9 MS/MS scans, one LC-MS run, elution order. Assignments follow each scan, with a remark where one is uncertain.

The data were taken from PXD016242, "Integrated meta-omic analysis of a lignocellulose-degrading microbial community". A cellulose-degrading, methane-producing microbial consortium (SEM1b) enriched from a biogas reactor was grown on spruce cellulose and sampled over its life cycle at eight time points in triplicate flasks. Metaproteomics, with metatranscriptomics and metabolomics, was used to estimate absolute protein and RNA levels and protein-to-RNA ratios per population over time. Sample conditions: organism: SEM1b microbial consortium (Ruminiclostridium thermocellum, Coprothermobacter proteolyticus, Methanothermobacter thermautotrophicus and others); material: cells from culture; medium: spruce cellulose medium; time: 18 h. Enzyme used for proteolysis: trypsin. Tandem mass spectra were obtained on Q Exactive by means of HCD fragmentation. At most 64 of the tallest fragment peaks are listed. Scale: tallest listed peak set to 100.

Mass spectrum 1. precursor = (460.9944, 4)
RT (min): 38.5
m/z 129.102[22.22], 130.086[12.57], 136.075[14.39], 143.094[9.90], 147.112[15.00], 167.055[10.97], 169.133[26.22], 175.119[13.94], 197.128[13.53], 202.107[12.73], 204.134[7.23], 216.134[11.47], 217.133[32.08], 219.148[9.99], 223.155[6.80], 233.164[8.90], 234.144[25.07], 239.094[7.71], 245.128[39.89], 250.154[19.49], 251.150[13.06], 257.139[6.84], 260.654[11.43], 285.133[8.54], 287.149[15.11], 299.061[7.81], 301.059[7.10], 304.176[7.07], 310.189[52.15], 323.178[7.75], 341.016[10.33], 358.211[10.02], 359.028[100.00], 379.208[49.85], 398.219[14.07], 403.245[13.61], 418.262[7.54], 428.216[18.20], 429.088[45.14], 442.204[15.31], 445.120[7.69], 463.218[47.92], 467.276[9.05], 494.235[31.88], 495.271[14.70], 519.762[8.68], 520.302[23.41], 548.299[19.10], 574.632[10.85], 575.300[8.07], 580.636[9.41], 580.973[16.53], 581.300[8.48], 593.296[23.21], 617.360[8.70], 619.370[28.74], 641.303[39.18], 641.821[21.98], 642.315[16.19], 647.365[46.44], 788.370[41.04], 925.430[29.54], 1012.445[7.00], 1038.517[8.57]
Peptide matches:
- VFRPFPVDELAQALSK with an aluminium ion in place of three protons (+23.958 Da) (unlocalised)	about even, 40%
Matched peaks: b5+ 647.365 | a5+ 619.370 | y2+ 234.144 | y1-H2O+ 129.102 | y1+ 147.112 | b3+ 403.245 | y1-NH3+ 130.086 | y2-H2O+ 216.134 | a2+ 219.148 | y6+ 617.360 | y15+++ 581.300 | y4+ 418.262

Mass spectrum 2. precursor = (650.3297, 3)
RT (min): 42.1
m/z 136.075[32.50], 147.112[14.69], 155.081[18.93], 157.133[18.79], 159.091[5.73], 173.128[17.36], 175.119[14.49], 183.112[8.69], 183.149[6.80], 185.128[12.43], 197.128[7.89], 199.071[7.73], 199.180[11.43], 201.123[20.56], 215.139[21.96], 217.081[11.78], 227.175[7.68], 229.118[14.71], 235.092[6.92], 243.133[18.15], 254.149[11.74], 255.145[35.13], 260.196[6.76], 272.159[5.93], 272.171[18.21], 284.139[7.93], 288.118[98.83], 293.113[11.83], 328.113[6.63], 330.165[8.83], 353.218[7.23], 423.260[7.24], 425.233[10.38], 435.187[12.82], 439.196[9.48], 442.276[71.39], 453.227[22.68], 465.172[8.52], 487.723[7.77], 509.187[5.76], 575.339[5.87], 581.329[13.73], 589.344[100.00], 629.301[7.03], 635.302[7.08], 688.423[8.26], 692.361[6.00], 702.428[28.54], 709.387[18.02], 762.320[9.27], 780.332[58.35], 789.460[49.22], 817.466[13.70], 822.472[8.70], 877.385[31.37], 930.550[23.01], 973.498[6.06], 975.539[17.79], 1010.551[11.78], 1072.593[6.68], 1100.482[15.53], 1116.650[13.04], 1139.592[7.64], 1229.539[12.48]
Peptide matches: no reliable match

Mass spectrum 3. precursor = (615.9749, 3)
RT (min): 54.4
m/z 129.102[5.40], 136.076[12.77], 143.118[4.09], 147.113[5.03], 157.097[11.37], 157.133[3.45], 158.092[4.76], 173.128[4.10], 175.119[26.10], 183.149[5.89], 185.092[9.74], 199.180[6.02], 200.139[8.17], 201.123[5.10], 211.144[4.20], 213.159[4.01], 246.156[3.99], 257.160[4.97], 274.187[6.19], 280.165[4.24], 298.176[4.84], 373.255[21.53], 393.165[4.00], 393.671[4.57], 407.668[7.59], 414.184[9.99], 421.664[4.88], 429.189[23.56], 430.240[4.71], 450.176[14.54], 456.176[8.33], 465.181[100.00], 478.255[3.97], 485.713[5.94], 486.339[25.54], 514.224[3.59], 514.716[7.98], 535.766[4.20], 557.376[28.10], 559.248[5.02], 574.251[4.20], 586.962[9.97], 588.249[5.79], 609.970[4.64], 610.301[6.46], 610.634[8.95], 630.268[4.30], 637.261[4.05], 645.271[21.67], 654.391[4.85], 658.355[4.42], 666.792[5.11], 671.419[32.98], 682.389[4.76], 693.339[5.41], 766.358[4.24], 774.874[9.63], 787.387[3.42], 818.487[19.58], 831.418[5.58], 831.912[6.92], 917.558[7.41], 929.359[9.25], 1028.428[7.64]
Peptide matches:
- SPLYSVEDVFNAIVVR plus a calcium ion in place of two protons (+37.947 Da), site not determined	highly likely, 90%
Matched peaks: y6+ 671.419 | y5+ 557.376 | y1+ 175.119 | y4+ 486.339 | y3+ 373.255 | y7+ 818.487 | immonium Y 136.076 | a2+ 157.097 | y15+++ 586.962 | b2+ 185.092 | y13++ 774.874 | b8+ 929.359 | precursor-NH3+++ isotope 610.634 | b9+ 1028.428 | y8+ 917.558 | y14++ isotope 831.912 | precursor-NH3+++ 610.301 | y2+ 274.187 | int. PL-CO 183.149 | y14++ 831.418 | y12++ 693.339 | y2-NH3+ 257.160 | y6-NH3+ 654.391 | b3+ 298.176 | y1-NH3+ 158.092 | precursor-H2O+++ 609.970 | b3-H2O+ 280.165 | y13-NH3++ 766.358 | int. PL 211.144 | int. IV 213.159

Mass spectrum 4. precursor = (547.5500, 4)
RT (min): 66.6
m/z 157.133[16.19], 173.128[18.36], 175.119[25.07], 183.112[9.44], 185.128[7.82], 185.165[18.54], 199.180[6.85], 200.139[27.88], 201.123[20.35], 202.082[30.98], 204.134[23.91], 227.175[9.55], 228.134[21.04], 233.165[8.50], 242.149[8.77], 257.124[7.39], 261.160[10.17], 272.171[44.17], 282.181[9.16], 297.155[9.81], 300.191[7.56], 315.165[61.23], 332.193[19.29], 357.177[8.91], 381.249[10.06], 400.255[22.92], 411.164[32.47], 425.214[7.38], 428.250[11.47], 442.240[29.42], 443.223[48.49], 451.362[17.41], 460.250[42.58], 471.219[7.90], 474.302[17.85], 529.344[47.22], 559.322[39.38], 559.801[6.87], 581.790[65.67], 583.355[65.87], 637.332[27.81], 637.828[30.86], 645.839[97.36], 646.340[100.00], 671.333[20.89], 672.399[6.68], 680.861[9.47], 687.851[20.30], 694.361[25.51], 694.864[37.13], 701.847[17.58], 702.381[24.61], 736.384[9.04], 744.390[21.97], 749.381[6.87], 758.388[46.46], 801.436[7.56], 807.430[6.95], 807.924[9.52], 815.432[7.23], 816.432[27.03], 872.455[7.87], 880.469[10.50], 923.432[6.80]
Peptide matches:
- ISNIQDILPLLEQIVQQGK plus a potassium ion in place of a proton (+37.956 Da), site not determined	highly likely, 90%
Matched peaks: y11++ isotope 646.340 | y11++ 645.839 | b3+ 315.165 | y4-NH3+ 443.223 | y4+ 460.250 | y5+ 559.322 | y11-NH3++ isotope 637.828 | y4-H2O+ 442.240 | y11-NH3++ 637.332 | y14++ 816.432 | y12++ 702.381 | y2+ 204.134 | a4+ 400.255 | b6+ 671.333 | b2+ 201.123 | y3+ 332.193 | a2+ 173.128 | b4+ 428.250 | y15++ 880.469 | b3-H2O+ 297.155 | y14-NH3++ 807.924 | b2-H2O+ 183.112 | int. IQD 357.177 | int. NIQD 471.219 | y14-H2O++ 807.430 | y6+ 672.399

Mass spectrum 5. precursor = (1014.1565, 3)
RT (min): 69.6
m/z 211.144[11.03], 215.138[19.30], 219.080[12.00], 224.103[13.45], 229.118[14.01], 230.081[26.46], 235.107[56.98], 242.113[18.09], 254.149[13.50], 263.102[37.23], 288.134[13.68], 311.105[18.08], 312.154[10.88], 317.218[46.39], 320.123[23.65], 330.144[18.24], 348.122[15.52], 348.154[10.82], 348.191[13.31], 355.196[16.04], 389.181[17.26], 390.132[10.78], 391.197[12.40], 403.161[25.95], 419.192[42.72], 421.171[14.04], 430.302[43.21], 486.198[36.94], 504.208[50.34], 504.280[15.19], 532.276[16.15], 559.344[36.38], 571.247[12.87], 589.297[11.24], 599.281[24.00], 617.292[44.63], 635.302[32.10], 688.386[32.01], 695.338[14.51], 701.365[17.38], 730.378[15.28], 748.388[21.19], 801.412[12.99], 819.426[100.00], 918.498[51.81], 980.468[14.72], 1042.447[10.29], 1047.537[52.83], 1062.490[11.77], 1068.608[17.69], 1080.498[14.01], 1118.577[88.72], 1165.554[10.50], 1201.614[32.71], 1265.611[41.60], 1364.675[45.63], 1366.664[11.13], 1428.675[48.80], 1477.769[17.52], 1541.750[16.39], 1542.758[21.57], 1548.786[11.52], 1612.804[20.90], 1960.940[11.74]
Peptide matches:
- DFGTTILAC(cam)TPSYALYM(ox)AEVMEELGIK as its M+1 isotope	almost certain, 99%
Molecular formula: C135H211N29O44S3
Calculated mass: 3038.4327 Da
Explained intensity: 78%
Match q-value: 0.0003
Matched peaks: b8+ 819.426 | y10+ 1118.577 | a2+ 235.107 | y9+ 1047.537 | y8+ 918.498 | b5-H2O+ 504.208 | y12+ 1428.675 | y3+ 317.218 | y12-CH4SO+ 1364.675 | b6-H2O+ 617.292 | y4+ 430.302 | int. PSYA 419.192 | y11+ 1265.611 | b2+ 263.102 | y5+ 559.344 | y11-CH4SO+ 1201.614 | b6+ 635.302 | y6+ 688.386 | b4-H2O+ 403.161 | b3+ 320.123 | y13+ isotope 1542.758 | b7+ 748.388 | y14+ 1612.804 | int. TI 215.138 | int. PSY-H2O 330.144 | int. YM(ox) 311.105 | y13+ 1541.750 | int. PSYAL 532.276 | int. M(ox)AE 348.122 | b7-H2O+ 730.378 | y17++ 980.468 | int. PSYALY 695.338 | b4+ 421.171 | int. EV 229.118 | b10+ 1080.498 | int. YAL 348.191 | b8-H2O+ 801.412 | int. M(ox)A 219.080 | b10-H2O+ 1062.490 | y14-CH4SO+ 1548.786 | int. PSY 348.154 | int. MEE 390.132

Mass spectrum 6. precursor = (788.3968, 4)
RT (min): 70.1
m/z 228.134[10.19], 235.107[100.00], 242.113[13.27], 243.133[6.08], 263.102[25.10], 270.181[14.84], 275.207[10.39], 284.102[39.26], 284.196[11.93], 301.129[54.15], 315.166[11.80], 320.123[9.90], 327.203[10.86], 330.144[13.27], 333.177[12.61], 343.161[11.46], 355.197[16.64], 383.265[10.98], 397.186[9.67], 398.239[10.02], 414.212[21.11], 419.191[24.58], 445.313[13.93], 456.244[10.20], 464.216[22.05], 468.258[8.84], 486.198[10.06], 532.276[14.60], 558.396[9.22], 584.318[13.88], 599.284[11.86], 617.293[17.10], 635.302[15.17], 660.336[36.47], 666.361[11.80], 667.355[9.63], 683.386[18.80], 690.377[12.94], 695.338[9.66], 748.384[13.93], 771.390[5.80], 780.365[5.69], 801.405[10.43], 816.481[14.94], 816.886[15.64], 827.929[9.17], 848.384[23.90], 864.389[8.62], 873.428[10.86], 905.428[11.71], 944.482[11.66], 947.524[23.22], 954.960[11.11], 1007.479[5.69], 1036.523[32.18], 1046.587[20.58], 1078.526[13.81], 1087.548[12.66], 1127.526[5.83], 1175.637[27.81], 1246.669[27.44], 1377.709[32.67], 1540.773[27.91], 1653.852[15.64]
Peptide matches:
- WNLVAVITDGTAVLGLGDIGPEAGM(ox)PVMEGK + an aluminium ion in place of three protons (+23.958 Da) (site open)	about even, 40%
Matched peaks: b2+ 301.129 | b2-NH3+ 284.102 | y6+ 660.336 | y4+ 464.216 | b3+ 414.212 | b6+ 683.386 | int. VAV 270.181 | b5+ 584.318 | y3+ 333.177 | int. LVA 284.196 | y3-H2O+ 315.166 | b6-NH3+ 666.361 | int. GLGD 343.161 | int. LVAV 383.265 | int. NLV 327.203 | int. GLG 228.134 | int. NLVA 398.239 | b3-NH3+ 397.186 | y8+ 864.389 | y23++ 1127.526

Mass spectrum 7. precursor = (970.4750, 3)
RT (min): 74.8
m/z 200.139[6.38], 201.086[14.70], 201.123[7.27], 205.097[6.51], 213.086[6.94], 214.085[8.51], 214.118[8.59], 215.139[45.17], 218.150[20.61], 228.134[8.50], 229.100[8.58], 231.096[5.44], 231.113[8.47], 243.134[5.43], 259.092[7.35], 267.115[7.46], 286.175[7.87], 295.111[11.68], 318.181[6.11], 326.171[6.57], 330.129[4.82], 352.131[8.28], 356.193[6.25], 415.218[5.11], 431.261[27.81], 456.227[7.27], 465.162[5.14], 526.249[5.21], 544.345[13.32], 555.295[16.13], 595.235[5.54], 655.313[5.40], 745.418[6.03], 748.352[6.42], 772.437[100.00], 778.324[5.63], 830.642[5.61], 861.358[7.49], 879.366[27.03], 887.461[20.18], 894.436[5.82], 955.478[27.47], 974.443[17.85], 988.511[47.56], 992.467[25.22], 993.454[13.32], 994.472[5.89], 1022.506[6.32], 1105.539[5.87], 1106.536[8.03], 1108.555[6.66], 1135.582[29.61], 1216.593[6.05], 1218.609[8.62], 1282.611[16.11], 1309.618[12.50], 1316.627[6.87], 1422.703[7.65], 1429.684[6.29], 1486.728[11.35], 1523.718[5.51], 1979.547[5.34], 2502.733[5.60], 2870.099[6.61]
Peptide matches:
- TLAEEGYDLIFGIGFM(ox)FTDPMINVAK as its M+1 isotope	almost certain, 99%
Molecular formula: C134H202N28O40S2
Calculated mass: 2907.4075 Da
Explained intensity: 74%
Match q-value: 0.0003
Matched peaks: y7+ 772.437 | y9+ 988.511 | b2+ 215.139 | y10+ 1135.582 | y4+ 431.261 | b8+ 879.366 | y2+ 218.150 | y8+ 887.461 | b9-H2O+ 974.443 | int. PMINV 555.295 | y11+ 1282.611 | int. AE 201.086 | y5+ 544.345 | b12+ 1309.618 | int. FM(ox) 295.111 | y11-CH4SO+ 1218.609 | int. NV 214.118 | int. PM 229.100 | int. IN 228.134 | int. GFM(ox) 352.131 | b10+ isotope 1106.536 | b3+ 286.175 | b13+ 1422.703 | b8-H2O+ 861.358 | int. FM(ox)-CO 267.115 | int. EE 259.092 | y2-NH3+ 201.123 | int. PMIN 456.227 | int. DP 213.086 | int. FG 205.097 | y2-H2O+ 200.139 | y12+ 1429.684 | int. IFG 318.181 | b10+ 1105.539 | int. EE-CO 231.096 | b5-H2O+ 526.249 | int. EGYD 465.162 | b4+ 415.218 | int. AEE 330.129

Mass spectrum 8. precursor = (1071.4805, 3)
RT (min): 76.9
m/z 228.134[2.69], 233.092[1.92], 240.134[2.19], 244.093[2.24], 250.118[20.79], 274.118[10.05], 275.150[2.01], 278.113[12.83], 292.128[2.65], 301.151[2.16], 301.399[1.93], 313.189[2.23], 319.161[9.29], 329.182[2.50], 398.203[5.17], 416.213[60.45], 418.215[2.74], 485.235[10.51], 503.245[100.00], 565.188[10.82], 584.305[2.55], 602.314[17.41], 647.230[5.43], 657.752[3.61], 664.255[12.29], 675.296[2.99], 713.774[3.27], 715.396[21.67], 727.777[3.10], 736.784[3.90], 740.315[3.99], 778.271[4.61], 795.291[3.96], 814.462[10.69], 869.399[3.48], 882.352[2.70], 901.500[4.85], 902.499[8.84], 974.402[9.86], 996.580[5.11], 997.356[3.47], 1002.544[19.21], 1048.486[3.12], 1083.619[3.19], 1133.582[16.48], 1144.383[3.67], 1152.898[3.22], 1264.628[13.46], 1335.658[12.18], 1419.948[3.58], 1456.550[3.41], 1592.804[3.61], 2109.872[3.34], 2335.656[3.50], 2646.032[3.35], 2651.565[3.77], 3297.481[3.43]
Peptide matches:
- NYDGDVMSDM(ox)VASAFGSLAMMTSVLVSPDGK as its M+1 isotope	almost certain, 99%
Molecular formula: C135H215N33O49S4
Calculated mass: 3210.4229 Da
Explained intensity: 81%
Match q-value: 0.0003
Matched peaks: y5+ 503.245 | y4+ 416.213 | y7+ 715.396 | a2+ 250.118 | y10+ 1002.544 | y6+ 602.314 | y11+ 1133.582 | y12+ 1264.628 | b2+ 278.113 | b6+ 664.255 | y13+ 1335.658 | b5+ 565.188 | y8+ 814.462 | y5-H2O+ 485.235 | int. FGS-H2O 274.118 | y3+ 319.161 | y9+ isotope 902.499 | b6-NH3+ 647.230 | y4-H2O+ 398.203 | y9+ 901.500 | b7-NH3+ 778.271 | b7+ 795.291 | b10+ 1144.383 | y16+ 1592.804 | b9+ 997.356 | int. FGS 292.128 | y6-H2O+ 584.305 | int. VASA 329.182 | y3-H2O+ 301.151

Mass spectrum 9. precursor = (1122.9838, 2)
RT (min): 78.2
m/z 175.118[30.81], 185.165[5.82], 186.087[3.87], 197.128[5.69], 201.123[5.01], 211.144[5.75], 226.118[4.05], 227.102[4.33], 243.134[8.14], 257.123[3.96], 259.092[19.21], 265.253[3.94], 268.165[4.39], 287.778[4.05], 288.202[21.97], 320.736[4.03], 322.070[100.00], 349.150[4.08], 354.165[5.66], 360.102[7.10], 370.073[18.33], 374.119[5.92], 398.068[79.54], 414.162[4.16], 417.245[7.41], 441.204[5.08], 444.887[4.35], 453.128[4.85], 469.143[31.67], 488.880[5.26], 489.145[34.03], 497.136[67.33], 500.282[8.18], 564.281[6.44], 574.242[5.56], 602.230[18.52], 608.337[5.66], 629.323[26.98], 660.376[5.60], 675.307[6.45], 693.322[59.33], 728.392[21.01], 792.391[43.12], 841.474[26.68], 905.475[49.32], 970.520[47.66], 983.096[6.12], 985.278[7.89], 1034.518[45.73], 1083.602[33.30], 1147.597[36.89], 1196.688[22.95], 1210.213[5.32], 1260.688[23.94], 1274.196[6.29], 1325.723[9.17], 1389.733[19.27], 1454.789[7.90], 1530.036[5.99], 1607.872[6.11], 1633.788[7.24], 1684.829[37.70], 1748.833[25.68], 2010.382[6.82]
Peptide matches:
- C(triox)DMVDDEELLELVEM(ox)EIR	highly likely, 85%
Molecular formula: C90H149N21O39S3
Calculated mass: 2243.9484 Da
Precursor mass error: +2.1 ppm
Explained intensity: 77%
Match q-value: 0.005
Matched peaks: b3+ 398.068 | b4+ 497.136 | y5+ 693.322 | y7+ 905.475 | y8-CH4SO+ 970.520 | y8+ 1034.518 | y6+ 792.391 | y14-CH4SO+ 1684.829 | y9+ 1147.597 | int. DDEE 489.145 | y9-CH4SO+ 1083.602 | a4+ 469.143 | y1+ 175.118 | y5-CH4SO+ 629.323 | y7-CH4SO+ 841.474 | y14+ 1748.833 | y10+ 1260.688 | y10-CH4SO+ 1196.688 | y2+ 288.202 | y6-CH4SO+ 728.392 | y11+ 1389.733 | int. EE 259.092 | a3+ 370.073 | y11-CH4SO+ 1325.723 | y4-CH4SO+ 500.282 | int. EL 243.134 | b8+ 985.278 | y3+ 417.245 | y13+ 1633.788 | int. DDE 360.102 | y5-H2O+ 675.307 | y4+ 564.281 | int. DEE 374.119